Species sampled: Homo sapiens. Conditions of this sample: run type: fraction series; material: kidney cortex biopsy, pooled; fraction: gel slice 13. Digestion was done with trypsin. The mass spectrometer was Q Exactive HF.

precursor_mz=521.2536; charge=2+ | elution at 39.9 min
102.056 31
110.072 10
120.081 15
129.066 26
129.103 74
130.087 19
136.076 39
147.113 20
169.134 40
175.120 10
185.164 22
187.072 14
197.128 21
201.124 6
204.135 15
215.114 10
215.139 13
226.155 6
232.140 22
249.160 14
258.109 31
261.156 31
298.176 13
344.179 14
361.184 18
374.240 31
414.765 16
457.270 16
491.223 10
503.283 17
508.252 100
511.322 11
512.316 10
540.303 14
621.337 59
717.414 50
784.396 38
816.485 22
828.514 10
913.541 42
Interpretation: AGEYIFE(cam)R
Assignment confidence: toss-up, 50%
Alternative assignments: n/a
Neutral mass: 1040.493 Da
Interpreted peaks:
  102.056 imm. E
  120.081 imm. F
  129.066 b2
  136.076 imm. Y
  175.120 y1
  258.109 b3
  361.184 y2
  491.223 y3-NH3
  508.252 y3
  621.337 y4
  784.396 y5